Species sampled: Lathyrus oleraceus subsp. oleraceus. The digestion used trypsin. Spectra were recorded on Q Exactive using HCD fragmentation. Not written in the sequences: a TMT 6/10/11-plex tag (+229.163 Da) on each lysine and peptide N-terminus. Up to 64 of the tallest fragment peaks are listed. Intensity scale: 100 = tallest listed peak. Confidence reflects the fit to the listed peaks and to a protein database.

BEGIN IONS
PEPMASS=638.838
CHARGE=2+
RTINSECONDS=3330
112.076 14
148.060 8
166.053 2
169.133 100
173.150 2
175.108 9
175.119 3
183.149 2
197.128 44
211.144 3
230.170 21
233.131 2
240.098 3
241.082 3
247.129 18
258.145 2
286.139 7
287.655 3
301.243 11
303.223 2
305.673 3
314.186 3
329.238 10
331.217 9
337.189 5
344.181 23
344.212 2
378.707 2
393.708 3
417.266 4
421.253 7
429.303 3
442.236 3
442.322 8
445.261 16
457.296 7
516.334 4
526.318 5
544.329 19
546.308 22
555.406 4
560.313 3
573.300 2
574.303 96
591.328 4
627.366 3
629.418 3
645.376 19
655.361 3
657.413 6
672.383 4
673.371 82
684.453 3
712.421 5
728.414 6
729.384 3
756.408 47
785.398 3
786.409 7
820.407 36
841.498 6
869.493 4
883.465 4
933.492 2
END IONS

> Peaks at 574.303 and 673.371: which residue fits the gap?
The peaks are 99.068 apart, matching valine (V) with residue mass 99.068.

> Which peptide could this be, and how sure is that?
- TNEVM(+15.99)IPVE (confidence 0.99)

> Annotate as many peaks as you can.
148.060 (y1); 169.133 (int PV-28); 183.149 (int IP-28); 197.128 (int PV); 211.144 (int IP); 230.170 (tag ion); 247.129 (y2); 303.223 (a1); 331.217 (b1); 344.181 (y3); 417.266 (a2); 445.261 (b2); 546.308 (a3); 574.303 (b3); 645.376 (a4); 655.361 (b4-18); 673.371 (b4); 756.408 (b5-64); 820.407 (b5); 869.493 (b6-64); 933.492 (b6)

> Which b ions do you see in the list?
b1, b2, b3, b4, b5 and b6.